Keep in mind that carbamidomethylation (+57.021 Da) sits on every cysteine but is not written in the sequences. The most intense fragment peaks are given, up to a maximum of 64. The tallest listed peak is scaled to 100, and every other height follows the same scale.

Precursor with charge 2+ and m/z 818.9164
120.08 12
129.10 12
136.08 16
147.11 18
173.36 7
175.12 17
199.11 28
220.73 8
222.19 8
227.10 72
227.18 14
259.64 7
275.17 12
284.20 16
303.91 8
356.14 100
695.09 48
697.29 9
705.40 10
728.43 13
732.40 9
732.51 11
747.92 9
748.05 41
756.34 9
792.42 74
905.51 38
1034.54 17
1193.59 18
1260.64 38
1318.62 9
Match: QFTPEEISAM(+15.99)VLQK (confidence 0.99)
Calculated mass: 1635.8178 Da
Bonds covered: 7 of 13
Protein's organism: Trypanosoma brucei
Assignments:
immonium F: 120.08
y1-H2O: 129.10
y1: 147.11
y2: 275.17
internal PEE: 356.14
y6: 705.40
y7-CH4SO: 728.43
y7: 792.42
y8: 905.51
y9: 1034.54
y11: 1260.64

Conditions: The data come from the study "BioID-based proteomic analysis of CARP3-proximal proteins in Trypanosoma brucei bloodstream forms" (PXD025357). Source organism: Trypanosoma brucei. The digesting enzyme was trypsin. The instrument was Q Exactive. Peaks come from MaxQuant's processed lists, in which most multiply charged fragments are given as 1+.